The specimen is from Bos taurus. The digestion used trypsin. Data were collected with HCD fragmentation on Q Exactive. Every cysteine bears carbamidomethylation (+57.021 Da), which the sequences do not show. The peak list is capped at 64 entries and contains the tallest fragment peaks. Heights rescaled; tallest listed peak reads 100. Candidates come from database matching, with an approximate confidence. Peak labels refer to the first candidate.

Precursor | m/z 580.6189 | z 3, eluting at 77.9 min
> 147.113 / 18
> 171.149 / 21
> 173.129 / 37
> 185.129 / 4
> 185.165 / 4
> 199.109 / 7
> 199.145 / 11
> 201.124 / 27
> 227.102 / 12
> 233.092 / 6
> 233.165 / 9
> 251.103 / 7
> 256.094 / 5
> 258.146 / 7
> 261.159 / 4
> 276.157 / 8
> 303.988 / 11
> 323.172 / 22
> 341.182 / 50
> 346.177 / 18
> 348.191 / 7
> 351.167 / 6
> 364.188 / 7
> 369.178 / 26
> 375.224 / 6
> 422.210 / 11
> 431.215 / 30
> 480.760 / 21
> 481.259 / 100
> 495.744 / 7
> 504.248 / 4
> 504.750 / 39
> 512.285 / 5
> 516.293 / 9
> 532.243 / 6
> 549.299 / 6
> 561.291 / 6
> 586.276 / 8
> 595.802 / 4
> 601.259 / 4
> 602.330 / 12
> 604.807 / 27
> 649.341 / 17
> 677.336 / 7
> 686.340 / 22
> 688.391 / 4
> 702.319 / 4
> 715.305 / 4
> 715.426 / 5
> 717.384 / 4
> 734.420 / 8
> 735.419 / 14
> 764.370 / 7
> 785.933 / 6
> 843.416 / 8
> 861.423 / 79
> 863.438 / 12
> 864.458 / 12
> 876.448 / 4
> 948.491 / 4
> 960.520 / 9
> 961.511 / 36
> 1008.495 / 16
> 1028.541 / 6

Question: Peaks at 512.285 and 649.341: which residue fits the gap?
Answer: Difference 137.056, in line with histidine (H) (residue mass 137.059).

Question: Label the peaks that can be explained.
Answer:
- y1, 147.113
- int. SL-CO, 173.129
- int. SL, 201.124
- int. YS-H2O, 233.092
- int. LF-CO, 233.165
- int. YS, 251.103
- b3, 256.094
- y2-H2O, 258.146
- int. LF, 261.159
- y2, 276.157
- a4, 341.182
- int. SLY-H2O, 346.177
- int. SLF, 348.191
- b4-H2O, 351.167
- int. SLY, 364.188
- b4, 369.178
- y3, 375.224
- y7-H2O 2+, 422.210
- y7 2+, 431.215
- y8-H2O 2+, 495.744
- a5, 504.248
- y8 2+, 504.750
- y4, 512.285
- b5, 532.243
- y9 2+, 561.291
- int. PDHHV, 586.276
- y10-H2O 2+, 595.802
- b6-H2O, 601.259
- y10 2+, 604.807
- y5, 649.341
- y11-H2O 2+, 677.336
- y11 2+, 686.340
- y6, 764.370
- y7-H2O, 843.416
- y7, 861.423
- y8, 1008.495

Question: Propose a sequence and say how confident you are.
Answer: [-17.0265]-QGSLYSLFPDHHVEK [99%]

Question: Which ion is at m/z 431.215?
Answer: m/z 431.215 is identified as y7 2+, representing the last 7 residues (PDHHVEK), charge 2+.

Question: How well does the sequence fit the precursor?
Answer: Calc. m/z 580.6178, error +1.9 ppm.

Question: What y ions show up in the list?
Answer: y1, y2, y3, y4, y5, y6, y7, y8, y9, y10 and y11.